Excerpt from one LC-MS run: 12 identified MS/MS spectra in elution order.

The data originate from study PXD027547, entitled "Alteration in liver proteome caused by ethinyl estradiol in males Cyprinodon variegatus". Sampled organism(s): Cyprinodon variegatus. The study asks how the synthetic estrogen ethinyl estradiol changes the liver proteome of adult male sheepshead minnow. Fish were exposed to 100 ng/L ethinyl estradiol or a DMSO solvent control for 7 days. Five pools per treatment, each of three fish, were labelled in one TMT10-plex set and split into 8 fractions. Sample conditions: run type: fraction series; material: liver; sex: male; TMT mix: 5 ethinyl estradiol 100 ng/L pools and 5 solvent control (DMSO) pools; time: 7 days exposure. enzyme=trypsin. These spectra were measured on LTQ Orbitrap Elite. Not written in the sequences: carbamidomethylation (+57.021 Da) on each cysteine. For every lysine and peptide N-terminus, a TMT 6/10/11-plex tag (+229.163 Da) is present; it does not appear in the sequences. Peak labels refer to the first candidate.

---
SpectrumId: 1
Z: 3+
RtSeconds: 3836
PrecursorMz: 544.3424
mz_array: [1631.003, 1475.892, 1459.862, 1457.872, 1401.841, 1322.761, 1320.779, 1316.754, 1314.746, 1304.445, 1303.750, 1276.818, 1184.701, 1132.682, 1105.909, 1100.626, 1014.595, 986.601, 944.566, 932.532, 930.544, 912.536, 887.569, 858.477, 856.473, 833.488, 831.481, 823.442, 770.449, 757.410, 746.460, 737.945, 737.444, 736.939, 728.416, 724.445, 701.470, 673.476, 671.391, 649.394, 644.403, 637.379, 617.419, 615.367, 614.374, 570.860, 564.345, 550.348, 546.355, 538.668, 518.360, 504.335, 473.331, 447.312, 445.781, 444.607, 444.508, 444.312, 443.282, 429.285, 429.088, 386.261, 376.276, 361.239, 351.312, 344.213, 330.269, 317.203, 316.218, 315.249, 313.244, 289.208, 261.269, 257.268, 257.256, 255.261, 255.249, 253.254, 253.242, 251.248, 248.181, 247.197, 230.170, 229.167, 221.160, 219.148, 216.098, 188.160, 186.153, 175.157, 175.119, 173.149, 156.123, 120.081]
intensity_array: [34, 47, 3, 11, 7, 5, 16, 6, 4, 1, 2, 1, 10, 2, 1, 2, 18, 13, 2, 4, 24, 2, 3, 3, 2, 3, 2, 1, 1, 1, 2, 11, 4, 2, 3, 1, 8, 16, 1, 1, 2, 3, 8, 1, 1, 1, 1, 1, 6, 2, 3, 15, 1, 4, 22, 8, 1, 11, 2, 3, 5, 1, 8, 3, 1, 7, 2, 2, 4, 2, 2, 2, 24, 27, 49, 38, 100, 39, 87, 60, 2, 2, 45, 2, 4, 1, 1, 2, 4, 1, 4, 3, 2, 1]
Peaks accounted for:
y1: 376.276
y2: 447.312
y3: 504.335
y4: 617.419
y5: 746.460
y6: 833.488
y7: 930.544
y8 2+: 644.403
b1: 344.213
b2: 701.470
b4 2+: 443.282
b5: 1014.595
b6 2+: 564.345
b7: 1184.701
y7-H2O: 912.536
a1: 316.218
a2: 673.476
a5: 986.601
precursor-NH3 3+: 538.668
precursor: 1631.003
whole tag: 230.170
Candidate: NKPSELGAK 90%
Molecular formula: C64[13C]12H130N15[15N]3O20; Protein match: Stress-induced-phosphoprotein 1 (A0A3Q2DAR3); Protein positions: 161-169; Order not shown by the fragments: none

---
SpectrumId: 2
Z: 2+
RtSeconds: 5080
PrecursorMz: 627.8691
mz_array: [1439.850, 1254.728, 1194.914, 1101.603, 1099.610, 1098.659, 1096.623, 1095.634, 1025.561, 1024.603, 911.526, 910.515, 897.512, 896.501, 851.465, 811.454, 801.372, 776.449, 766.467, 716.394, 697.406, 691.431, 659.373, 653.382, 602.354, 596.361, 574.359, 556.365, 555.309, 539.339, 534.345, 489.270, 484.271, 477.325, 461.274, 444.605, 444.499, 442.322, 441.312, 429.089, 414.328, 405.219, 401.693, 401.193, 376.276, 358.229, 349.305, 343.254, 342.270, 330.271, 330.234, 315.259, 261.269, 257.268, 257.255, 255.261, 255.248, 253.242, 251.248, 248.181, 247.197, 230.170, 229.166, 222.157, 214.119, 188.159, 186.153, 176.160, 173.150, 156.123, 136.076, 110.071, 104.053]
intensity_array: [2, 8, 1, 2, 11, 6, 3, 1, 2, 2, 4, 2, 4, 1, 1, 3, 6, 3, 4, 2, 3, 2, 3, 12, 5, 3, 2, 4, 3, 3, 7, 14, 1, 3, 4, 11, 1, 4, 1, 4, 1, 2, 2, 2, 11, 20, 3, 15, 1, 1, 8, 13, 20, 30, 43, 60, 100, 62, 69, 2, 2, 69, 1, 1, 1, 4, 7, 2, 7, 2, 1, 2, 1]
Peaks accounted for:
y1: 376.276
y2: 539.339
y3: 596.361
y4: 653.382
y5: 766.467
y6: 897.512
b1: 358.229
b2: 489.270
b3: 602.354
b4: 659.373
b5: 716.394
a1: 330.234
a2: 461.274
a3: 574.359
precursor: 1254.728
imm M: 104.053
imm Y: 136.076
whole tag: 230.170
Candidate: QMIGGYK 90%
Molecular formula: C51[13C]8H97N11[15N]2O14S; Order not shown by the fragments: none

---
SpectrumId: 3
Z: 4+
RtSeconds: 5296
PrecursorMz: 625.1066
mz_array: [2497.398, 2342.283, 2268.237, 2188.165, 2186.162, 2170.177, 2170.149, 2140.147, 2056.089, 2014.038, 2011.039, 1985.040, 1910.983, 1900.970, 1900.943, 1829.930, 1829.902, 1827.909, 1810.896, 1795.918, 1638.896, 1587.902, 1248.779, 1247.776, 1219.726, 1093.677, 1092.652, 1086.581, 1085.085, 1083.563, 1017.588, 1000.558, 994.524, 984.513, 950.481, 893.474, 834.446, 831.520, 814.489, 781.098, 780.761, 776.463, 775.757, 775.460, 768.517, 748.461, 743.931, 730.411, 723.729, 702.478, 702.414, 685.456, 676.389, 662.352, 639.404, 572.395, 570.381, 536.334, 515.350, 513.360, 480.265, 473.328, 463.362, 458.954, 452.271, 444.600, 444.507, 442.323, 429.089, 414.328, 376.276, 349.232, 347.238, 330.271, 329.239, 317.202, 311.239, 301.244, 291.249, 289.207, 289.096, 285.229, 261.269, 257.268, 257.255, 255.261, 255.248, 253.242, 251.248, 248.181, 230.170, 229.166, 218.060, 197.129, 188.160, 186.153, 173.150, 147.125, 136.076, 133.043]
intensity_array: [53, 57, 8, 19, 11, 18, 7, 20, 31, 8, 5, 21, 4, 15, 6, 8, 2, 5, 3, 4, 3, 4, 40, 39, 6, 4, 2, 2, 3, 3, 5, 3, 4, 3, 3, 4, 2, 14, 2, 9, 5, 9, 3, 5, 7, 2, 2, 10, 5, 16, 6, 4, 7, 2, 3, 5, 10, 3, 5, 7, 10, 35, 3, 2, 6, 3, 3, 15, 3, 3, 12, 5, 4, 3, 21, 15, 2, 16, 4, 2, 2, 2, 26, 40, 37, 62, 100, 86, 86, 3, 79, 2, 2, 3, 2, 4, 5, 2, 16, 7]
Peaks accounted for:
y1: 376.276
y4: 702.478
y5: 831.520
y7: 1017.588
y8 3+: 458.954
y13: 1985.040
y13 3+: 662.352
y14: 2056.089
y15 2+: 1085.085
y15 3+: 723.729
b1: 329.239
b2: 442.323
b3: 513.360
b4: 570.381
b5: 730.411
b6: 893.474
b7: 994.524
b12: 1795.918
y2-NH3: 515.350
y4-NH3: 685.456
y7-NH3: 1000.558
y9-NH3 2+: 743.931
y10-NH3: 1587.902
y13-NH3 2+: 984.513
a1: 301.244
a2: 414.328
a5: 702.414
precursor: 2497.398
imm C(cam): 133.043
imm Y: 136.076
whole tag: 230.170
Candidate: VIAGCYTEKGEEGLRK 99%
Molecular formula: C101[13C]12H188N25[15N]3O32S; Protein match: Retinol dehydrogenase 7-like (A0A3Q2CP54); Protein positions: 56-71; Order not shown by the fragments: G10-E11, G13-R15

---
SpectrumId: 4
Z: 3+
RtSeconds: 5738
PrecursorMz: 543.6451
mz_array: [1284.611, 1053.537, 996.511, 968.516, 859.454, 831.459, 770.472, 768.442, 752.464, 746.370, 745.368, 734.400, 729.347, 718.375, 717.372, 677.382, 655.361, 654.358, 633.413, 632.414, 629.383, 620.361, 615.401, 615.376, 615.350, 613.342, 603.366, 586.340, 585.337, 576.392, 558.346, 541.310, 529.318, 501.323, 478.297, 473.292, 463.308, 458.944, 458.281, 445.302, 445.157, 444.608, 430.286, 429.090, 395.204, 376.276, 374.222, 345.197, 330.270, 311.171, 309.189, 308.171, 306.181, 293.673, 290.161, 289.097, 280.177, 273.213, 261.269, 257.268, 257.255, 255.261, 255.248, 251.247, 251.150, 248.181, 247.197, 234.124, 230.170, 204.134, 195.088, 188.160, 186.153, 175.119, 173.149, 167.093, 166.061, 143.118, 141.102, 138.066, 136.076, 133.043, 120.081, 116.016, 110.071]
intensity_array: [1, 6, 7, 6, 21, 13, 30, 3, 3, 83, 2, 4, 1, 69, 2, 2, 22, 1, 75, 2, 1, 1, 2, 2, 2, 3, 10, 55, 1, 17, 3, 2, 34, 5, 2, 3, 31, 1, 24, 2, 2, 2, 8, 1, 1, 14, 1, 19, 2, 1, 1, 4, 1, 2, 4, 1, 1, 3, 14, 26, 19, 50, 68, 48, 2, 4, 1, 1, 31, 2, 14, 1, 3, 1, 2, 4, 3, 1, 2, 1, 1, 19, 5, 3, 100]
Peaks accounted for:
y1: 376.276
y2: 463.308
y3: 576.392
y4: 633.413
y5: 770.472
b1: 345.197
b2: 458.281
b3: 529.318
b4: 586.340
b5: 746.370
b6: 859.454
b7: 996.511
b8: 1053.537
y2-H2O: 445.302
y4-H2O: 615.401
y5-H2O: 752.464
a2: 430.286
a3: 501.323
a4: 558.346
a5: 718.375
a6: 831.459
a7: 968.516
int HG-CO: 167.093
int HG: 195.088
int IH: 251.150
int AGC: 289.097
int IHG: 308.171
int HGLS: 395.204
imm H: 110.071
imm C(cam): 133.043
whole tag: 230.170
Candidate: DLAGCIHGLSK 99%
Molecular formula: C65[13C]8H123N17[15N]2O20S; Protein match: Isocitrate dehydrogenase [NADP] (A0A3Q2DA04); Protein positions: 416-426; Order not shown by the fragments: none

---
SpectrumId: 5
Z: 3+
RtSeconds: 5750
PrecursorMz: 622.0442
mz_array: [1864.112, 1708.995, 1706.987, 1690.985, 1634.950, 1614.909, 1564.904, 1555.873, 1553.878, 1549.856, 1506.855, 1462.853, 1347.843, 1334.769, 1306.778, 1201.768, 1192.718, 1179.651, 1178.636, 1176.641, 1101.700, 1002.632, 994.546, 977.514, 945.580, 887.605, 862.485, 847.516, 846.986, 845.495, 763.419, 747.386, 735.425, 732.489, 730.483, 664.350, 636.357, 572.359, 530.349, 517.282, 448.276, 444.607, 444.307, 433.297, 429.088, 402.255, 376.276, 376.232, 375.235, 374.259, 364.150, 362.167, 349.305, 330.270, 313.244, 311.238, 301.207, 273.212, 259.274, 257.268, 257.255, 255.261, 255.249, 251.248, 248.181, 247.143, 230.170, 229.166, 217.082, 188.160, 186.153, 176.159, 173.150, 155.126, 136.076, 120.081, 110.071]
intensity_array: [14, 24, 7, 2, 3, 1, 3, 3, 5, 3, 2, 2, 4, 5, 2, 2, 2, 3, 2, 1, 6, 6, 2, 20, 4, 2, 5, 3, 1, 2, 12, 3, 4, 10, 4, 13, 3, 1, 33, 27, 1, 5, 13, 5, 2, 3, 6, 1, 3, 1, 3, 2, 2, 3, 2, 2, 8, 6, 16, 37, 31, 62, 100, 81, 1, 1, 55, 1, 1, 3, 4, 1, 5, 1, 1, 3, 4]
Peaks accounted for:
y1: 376.276
y2: 433.297
y3: 530.349
y4: 887.605
y4 2+: 444.307
y5: 1002.632
y6: 1101.700
y8: 1347.843
y9: 1462.853
b1: 301.207
b2: 402.255
b3: 517.282
b4: 664.350
b5: 763.419
b6: 862.485
b7: 977.514
b8: 1334.769
a1: 273.212
a2: 374.259
a4: 636.357
a5: 735.425
a8: 1306.778
precursor: 1864.112
int TDF: 364.150
int VDK: 572.359
imm F: 120.081
whole tag: 230.170
Candidate: ATDFVVDKPGK 99%
Molecular formula: C77[13C]12H145N16[15N]3O23; Protein match: Isocitrate dehydrogenase [NADP] (A0A3Q2DA04); Protein positions: 183-193; Order not shown by the fragments: none

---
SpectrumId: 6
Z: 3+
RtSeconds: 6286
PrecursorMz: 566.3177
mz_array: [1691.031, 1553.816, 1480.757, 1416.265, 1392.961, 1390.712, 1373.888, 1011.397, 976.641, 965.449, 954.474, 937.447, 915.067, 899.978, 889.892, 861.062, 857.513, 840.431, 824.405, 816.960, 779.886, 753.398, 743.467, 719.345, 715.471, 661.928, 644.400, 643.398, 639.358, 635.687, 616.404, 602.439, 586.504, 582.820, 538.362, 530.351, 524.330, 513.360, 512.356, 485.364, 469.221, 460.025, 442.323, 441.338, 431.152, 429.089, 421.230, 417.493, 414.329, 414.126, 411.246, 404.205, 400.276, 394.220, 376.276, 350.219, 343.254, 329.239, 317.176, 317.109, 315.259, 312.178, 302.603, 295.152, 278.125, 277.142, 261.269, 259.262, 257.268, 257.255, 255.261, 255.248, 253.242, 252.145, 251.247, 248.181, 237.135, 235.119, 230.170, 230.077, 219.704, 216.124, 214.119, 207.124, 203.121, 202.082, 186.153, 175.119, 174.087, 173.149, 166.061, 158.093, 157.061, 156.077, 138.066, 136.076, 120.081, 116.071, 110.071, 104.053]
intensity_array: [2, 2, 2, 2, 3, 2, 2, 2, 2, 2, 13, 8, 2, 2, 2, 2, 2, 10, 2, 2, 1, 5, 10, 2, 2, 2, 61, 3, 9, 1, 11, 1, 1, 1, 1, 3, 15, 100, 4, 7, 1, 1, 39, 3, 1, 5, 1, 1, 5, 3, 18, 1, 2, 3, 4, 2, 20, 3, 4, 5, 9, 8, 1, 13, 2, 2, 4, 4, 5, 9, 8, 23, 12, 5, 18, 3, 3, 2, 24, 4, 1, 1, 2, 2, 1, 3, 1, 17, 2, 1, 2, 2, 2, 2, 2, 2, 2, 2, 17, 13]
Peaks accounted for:
y1: 175.119
y2: 312.178
y3: 411.246
y4: 524.330
y5: 639.358
y6: 753.398
y7: 840.431
y8: 954.474
b1: 343.254
b2: 442.323
b3: 513.360
b4: 644.400
b5: 743.467
b6: 857.513
y1-NH3: 158.093
y2-NH3: 295.152
y3-NH3: 394.220
y8-NH3: 937.447
a1: 315.259
a2: 414.329
a3: 485.364
a4: 616.404
a5: 715.471
int NS-CO: 174.087
int NS: 202.082
int VN: 214.119
int ND: 230.077
int VH: 237.135
int SND: 317.109
int IVH: 350.219
int NSND: 431.152
imm M: 104.053
imm H: 110.071
whole tag: 230.170
Candidate: LVAMVNSNDIVHR 99%
Molecular formula: C70[13C]4H126N21[15N]O21S; Protein match: Threonine synthase-like 2 (A0A3Q2DXQ9); Protein positions: 282-294; Order not shown by the fragments: none

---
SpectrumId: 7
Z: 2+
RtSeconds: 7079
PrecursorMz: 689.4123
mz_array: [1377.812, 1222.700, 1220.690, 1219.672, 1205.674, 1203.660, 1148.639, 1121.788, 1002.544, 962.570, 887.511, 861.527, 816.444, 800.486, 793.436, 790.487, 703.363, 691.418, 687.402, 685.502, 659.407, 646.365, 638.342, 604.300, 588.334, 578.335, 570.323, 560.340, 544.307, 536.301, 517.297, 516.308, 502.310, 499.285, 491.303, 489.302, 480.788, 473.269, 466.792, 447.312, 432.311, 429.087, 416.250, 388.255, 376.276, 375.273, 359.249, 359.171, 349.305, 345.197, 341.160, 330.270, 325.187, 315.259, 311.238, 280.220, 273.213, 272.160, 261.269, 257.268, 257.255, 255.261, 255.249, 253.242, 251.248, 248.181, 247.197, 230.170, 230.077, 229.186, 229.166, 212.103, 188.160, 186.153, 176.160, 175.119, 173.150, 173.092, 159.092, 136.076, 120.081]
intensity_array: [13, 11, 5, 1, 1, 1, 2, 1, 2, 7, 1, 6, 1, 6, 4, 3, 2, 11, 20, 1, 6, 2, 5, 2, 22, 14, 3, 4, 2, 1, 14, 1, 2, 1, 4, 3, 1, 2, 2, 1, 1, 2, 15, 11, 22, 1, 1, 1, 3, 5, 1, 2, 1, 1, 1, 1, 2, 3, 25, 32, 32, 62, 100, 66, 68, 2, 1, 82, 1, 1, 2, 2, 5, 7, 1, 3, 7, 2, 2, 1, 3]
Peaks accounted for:
y1: 376.276
y2: 491.303
y3: 578.335
y4: 691.418
y5: 790.487
y6: 861.527
y7: 962.570
b1: 416.250
b2: 517.297
b3: 588.334
b4: 687.402
b5: 800.486
b6: 887.511
b7: 1002.544
y1-NH3: 359.249
b2-H2O: 499.285
b3-H2O: 570.323
a1: 388.255
a2: 489.302
a3: 560.340
a4: 659.407
precursor: 1377.812
int TAV: 272.160
imm W: 159.092
whole tag: 230.170
Candidate: WTAVISDK 99%
Molecular formula: C58[13C]8H106N12[15N]2O17; Protein match: Acid ceramidase (A0A3Q2FQP6); Protein positions: 40-47; Order not shown by the fragments: none

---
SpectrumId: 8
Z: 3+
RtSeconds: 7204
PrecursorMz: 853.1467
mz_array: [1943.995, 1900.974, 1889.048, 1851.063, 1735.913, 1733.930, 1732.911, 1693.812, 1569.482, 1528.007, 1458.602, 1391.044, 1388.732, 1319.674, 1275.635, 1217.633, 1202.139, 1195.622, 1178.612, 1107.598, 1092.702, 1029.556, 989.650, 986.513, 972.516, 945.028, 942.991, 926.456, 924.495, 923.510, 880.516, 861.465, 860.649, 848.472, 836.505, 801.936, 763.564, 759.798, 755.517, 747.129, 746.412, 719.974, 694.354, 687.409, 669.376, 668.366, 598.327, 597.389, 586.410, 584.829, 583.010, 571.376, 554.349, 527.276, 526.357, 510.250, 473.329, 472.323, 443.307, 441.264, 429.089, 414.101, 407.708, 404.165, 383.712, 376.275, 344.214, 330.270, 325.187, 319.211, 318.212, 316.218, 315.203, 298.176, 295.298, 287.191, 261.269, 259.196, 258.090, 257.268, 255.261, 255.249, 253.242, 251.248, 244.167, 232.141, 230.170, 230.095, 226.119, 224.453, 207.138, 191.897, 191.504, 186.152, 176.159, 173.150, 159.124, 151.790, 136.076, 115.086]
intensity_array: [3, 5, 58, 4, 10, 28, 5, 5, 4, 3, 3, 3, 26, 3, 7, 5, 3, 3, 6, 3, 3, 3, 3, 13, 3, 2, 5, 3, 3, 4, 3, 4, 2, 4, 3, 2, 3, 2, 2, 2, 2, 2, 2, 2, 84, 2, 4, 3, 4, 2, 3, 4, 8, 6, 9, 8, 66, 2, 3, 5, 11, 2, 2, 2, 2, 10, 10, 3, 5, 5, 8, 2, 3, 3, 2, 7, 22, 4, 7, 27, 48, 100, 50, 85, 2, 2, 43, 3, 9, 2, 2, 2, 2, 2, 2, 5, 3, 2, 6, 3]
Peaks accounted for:
y1: 376.275
y2: 473.329
y3: 586.410
y5: 836.505
y14: 1889.048
y14 2+: 945.028
y17 2+: 1107.598
b1: 287.191
b2: 344.214
b3: 441.264
b4: 554.349
b5: 669.376
b7: 926.456
b9 2+: 598.327
b14 2+: 861.465
b15 2+: 942.991
b16 2+: 986.513
b9-NH3: 1178.612
b13-H2O 2+: 801.936
a1: 259.196
a2: 316.218
a4: 526.357
int SIP: 298.176
int PQV: 325.187
int PCLR: 527.276
imm Y: 136.076
whole tag: 230.170
Candidate: GGPLDPCLRPQVTTYSIPK 99%
Molecular formula: C109[13C]8H191N27[15N]2O32S; Protein match: Fatty-acid amide hydrolase 1 (A0A3Q2CBK4); Protein positions: 377-395; Order not shown by the fragments: P6-C7, L8-R9, P10-T14

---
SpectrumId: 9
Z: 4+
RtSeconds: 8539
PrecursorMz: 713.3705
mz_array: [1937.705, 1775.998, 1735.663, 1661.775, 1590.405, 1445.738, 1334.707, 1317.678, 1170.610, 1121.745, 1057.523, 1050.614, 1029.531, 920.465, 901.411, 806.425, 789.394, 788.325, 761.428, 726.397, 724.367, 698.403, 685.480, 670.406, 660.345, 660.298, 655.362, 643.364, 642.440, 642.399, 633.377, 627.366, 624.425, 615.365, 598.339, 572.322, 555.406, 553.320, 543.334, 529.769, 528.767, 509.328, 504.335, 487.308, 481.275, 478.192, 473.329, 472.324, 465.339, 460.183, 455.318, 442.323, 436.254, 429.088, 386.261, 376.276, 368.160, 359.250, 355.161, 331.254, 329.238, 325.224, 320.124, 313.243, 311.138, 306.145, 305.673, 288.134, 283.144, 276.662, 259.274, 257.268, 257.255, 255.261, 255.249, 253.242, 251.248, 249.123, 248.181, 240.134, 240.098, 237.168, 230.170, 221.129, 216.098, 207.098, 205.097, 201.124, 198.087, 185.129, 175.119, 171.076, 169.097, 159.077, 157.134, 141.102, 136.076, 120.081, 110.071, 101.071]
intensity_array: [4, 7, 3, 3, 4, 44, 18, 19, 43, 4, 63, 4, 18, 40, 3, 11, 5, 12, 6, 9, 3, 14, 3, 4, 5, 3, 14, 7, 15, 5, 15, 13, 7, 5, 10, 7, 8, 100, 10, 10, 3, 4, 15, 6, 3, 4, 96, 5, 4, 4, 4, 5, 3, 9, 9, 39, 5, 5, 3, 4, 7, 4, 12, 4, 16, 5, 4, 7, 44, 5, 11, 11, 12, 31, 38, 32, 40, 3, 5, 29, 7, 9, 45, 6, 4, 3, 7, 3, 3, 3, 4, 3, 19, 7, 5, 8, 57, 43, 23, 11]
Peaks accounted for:
y1: 376.276
y2: 504.335
y3: 633.377
y4: 761.428
b1: 329.238
b3: 572.322
b4: 643.364
b5: 806.425
b6: 920.465
b7: 1057.523
b8: 1170.610
b9: 1317.678
b10: 1445.738
y1-NH3: 359.250
y2-NH3: 487.308
y3-H2O: 615.365
b5-NH3: 789.394
a7: 1029.531
int NEAY: 478.192
imm Q: 101.071
imm H: 110.071
imm F: 120.081
imm Y: 136.076
whole tag: 230.170
Candidate: VNEAYNHLFQMLGQSQQEQK 99%
Molecular formula: C119[13C]8H198N32[15N]2O38S; Protein match: Serpin domain-containing protein (A0A3Q2DLZ7); Protein positions: 104-123; Order not shown by the fragments: N2-E3, M11-Q16

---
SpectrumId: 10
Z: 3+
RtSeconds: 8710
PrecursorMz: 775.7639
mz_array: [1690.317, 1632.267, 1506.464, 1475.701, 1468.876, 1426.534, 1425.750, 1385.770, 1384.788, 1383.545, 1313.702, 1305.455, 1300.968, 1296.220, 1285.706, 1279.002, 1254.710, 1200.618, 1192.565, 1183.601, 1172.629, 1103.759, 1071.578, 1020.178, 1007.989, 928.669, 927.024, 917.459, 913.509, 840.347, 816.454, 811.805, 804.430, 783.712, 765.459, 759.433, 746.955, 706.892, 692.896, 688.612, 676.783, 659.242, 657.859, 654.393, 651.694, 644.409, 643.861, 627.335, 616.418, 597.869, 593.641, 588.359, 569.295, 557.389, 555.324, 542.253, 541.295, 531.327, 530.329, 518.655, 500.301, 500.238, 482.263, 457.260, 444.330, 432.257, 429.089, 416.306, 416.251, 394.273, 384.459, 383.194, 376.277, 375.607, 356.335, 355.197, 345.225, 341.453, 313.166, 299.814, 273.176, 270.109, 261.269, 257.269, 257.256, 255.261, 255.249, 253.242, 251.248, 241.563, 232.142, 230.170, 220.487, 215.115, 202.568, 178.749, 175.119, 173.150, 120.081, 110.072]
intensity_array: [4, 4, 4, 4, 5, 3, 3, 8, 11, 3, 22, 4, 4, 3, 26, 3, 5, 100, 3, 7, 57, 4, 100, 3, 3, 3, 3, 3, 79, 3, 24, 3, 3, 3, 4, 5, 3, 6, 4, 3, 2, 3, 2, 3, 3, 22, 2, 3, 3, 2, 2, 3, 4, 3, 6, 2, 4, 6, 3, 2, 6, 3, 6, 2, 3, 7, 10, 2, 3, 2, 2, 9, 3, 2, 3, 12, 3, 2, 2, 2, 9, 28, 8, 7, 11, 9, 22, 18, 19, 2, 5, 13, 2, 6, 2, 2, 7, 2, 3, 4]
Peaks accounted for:
y1: 175.119
y2: 232.142
y3: 345.225
y4: 432.257
y5: 531.327
y6: 644.409
y7: 759.433
y8: 816.454
y9: 913.509
y9 2+: 457.260
y12: 1254.710
b1: 416.251
b7: 1071.578
b8: 1200.618
b9: 1313.702
b10 2+: 706.892
y2-NH3: 215.115
b2-NH3: 555.324
b4-NH3: 765.459
b8-NH3: 1183.601
a8: 1172.629
a9: 1285.706
int PGD: 270.109
int PGDI: 383.194
int PGDIV: 482.263
int PISSD: 500.238
int PGDIVS: 569.295
whole tag: 230.170
Candidate: WRPISSDELVPGDIVSIGR 99%
Molecular formula: C101[13C]4H170N27[15N]O31; Order not shown by the fragments: R2-D7

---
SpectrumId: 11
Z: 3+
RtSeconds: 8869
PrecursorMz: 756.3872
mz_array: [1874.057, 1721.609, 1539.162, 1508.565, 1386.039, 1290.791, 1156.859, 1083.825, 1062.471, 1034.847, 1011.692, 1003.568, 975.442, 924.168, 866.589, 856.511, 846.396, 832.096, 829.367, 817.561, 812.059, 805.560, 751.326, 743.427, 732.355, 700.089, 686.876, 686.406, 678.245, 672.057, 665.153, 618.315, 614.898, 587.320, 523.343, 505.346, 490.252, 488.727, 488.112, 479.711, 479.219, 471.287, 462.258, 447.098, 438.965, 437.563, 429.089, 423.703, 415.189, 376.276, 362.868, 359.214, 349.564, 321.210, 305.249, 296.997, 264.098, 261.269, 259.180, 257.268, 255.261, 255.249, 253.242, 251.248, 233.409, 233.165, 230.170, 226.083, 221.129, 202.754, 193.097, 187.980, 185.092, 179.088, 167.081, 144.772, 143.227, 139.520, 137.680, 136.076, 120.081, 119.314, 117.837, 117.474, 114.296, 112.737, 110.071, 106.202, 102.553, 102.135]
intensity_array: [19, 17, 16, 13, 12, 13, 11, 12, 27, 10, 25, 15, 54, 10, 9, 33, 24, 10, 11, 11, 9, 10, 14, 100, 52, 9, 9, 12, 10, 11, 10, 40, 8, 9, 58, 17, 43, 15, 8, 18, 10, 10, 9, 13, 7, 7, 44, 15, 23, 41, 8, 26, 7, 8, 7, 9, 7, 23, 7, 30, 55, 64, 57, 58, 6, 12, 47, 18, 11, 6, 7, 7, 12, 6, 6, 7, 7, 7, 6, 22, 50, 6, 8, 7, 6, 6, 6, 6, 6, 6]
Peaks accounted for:
y1: 376.276
y2: 523.343
y3: 686.406
y4: 743.427
y5: 856.511
b1: 359.214
b2: 490.252
b3: 618.315
b4: 732.355
b5: 846.396
b6: 975.442
b7: 1062.471
b5-NH3: 829.367
a2: 462.258
imm F: 120.081
imm Y: 136.076
whole tag: 230.170
Candidate: EMQNNESTTFLGYFK 99%
Molecular formula: C96[13C]8H157N21[15N]2O31S; Protein match: Scinderin like b (A0A3Q2DR80); Protein positions: 92-106; Order not shown by the fragments: T8-F10

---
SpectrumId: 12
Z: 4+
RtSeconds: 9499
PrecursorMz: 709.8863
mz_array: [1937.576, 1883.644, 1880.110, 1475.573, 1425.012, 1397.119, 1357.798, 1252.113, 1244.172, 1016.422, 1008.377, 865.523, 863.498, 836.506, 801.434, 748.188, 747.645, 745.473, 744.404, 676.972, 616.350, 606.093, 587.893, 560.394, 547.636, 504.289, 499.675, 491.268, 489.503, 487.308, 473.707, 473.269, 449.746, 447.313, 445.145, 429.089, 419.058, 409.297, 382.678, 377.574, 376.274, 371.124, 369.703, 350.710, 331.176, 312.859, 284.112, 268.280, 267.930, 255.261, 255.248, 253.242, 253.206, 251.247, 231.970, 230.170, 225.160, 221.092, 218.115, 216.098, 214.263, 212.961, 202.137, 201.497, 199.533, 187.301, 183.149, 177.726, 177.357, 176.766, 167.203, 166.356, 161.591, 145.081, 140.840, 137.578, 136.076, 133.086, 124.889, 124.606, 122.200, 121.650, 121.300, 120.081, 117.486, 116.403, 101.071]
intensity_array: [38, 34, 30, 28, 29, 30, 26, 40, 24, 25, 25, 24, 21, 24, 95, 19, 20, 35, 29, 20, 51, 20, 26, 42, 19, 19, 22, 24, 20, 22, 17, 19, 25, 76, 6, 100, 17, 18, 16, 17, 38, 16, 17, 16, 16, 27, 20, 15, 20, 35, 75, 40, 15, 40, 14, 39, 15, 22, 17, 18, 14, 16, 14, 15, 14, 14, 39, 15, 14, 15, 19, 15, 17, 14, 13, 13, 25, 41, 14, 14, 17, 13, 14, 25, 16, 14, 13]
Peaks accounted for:
y1: 376.274
y2: 447.313
y3: 560.394
y5: 745.473
b3: 487.308
b4: 616.350
b5: 744.404
b6: 801.434
imm Q: 101.071
imm F: 120.081
imm Y: 136.076
whole tag: 230.170
Candidate: TGVEQGPIAGYLAESQNFGQLAK 90%
Molecular formula: C121[13C]8H204N30[15N]2O39; Protein match: enoyl-CoA hydratase (A0A3Q2EJ81); Protein positions: 296-318; Order not shown by the fragments: T1-V3, P7-F18, G19-Q20